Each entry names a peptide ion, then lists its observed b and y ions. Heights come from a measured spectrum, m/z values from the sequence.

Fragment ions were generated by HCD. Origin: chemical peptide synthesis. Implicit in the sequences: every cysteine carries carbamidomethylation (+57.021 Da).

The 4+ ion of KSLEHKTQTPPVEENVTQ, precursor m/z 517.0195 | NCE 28
147.076: 999 y1
216.134: 8 b2
248.124: 522 y2
329.218: 7 b3
347.193: 18 y3
384.212: 260 b10³⁺
416.563: 346 b11³⁺
449.586: 80 b12³⁺
458.261: 22 b4
461.235: 16 y4
476.764: 28 b8²⁺
492.600: 95 b13³⁺
527.288: 165 b9²⁺
535.614: 123 b14³⁺
573.628: 211 b15³⁺
575.814: 110 b10²⁺
590.278: 15 y5
595.320: 35 b5
606.651: 70 b16³⁺
624.341: 62 b11²⁺
640.334: 198 b17³⁺
646.325: 10 y17³⁺
673.875: 362 b12²⁺
719.321: 32 y6
723.415: 10 b6
738.396: 269 b13²⁺
802.918: 369 b14²⁺
859.939: 754 b15²⁺
909.473: 127 b16²⁺
915.442: 18 y8
1053.569: 31 b9

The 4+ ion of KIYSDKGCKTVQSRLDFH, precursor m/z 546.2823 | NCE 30
156.077: 576 y1
242.186: 69 b2
303.145: 298 y2
464.235: 29 y11³⁺
483.242: 102 y12³⁺
525.940: 358 y13³⁺
551.786: 56 y9²⁺
564.283: 55 y14³⁺
593.293: 166 y15³⁺
607.309: 117 b5
615.833: 47 y10²⁺
627.328: 283 b16³⁺
647.648: 999 y16³⁺
676.351: 105 b17³⁺
685.342: 582 y17³⁺
724.359: 144 y12²⁺
774.389: 32 y6
788.407: 46 y13²⁺
845.920: 38 y14²⁺
889.436: 89 y15²⁺

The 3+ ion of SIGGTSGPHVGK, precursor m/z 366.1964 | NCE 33
147.113: 301 y1
201.123: 352 b2
204.134: 999 y2
220.634: 28 y4²⁺
258.145: 17 b3
269.161: 183 y5²⁺
297.672: 156 y6²⁺
303.203: 560 y3
341.188: 281 y7²⁺
391.711: 116 y8²⁺
416.214: 14 b5
420.222: 73 y9²⁺
440.262: 278 y4
448.733: 40 y10²⁺
537.314: 410 y5
594.336: 552 y6
681.368: 641 y7
782.416: 68 y8
839.437: 6 y9
896.458: 13 y10

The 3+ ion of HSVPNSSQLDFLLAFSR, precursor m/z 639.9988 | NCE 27
175.119: 65 y1
225.098: 67 b2
262.151: 147 y2
268.135: 18 b5²⁺
297.174: 22 y5²⁺
311.651: 148 b6²⁺
324.167: 250 b3
355.167: 57 b7²⁺
409.219: 473 y3
419.196: 95 b8²⁺
421.219: 15 b4
427.250: 37 y7²⁺
475.738: 146 b9²⁺
480.257: 903 y4
533.252: 243 b10²⁺
535.262: 174 b5
593.341: 999 y5
606.786: 268 b11²⁺
622.294: 176 b6
663.328: 146 b12²⁺
706.425: 460 y6
709.326: 121 b7
719.870: 25 b13²⁺
755.388: 21 b14²⁺
837.385: 453 b8
853.493: 377 y7
950.469: 84 b9
968.520: 745 y8
1065.496: 409 b10
1081.604: 321 y9
1209.663: 92 y10
1212.564: 264 b11
1325.648: 93 b12

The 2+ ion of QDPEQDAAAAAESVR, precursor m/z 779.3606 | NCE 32
175.119: 403 y1
244.093: 373 b2
274.187: 51 y2
341.146: 96 b3
361.219: 349 y3
470.188: 633 b4
490.262: 222 y4
561.299: 456 y5
632.336: 633 y6
657.818: 506 y13²⁺
703.373: 965 y7
774.410: 959 y8
845.448: 999 y9
960.474: 992 y10
1088.533: 589 y11
1314.628: 661 y13

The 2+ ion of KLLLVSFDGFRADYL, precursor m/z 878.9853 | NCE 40
132.102: 24 y1
242.186: 160 b2
295.165: 37 y2
355.270: 298 b3
468.354: 153 b4
481.229: 11 y4
567.423: 59 b5
637.330: 39 y5
784.399: 33 y6
841.420: 999 y7
956.447: 120 y8
1103.516: 109 y9
1190.548: 438 y10
1289.616: 309 y11
1402.700: 167 y12
1515.784: 44 y13

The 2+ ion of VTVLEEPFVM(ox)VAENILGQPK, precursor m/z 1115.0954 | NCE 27
147.113: 44 y1
201.123: 138 b2
244.166: 851 y2
300.192: 312 b3
372.224: 53 y3
413.276: 285 b4
429.246: 542 y4
542.318: 541 b5
542.330: 541 y5
608.324: 41 y11²⁺
655.414: 67 y6
671.361: 346 b6
768.414: 19 b7
769.457: 208 y7
779.919: 646 y14²⁺
844.440: 72 y15²⁺
898.499: 222 y8
915.482: 47 b8
965.503: 63 y17²⁺
969.536: 461 y9
1014.551: 108 b9
1015.037: 41 y18²⁺
1065.561: 19 y19²⁺
1068.605: 257 y10
1161.586: 45 b10
1215.640: 359 y11
1260.654: 58 b11
1314.709: 115 y12
1460.734: 306 b13
1461.777: 95 y13
1558.830: 999 y14
1687.861: 181 b15
1687.872: 181 y15
1816.915: 91 y16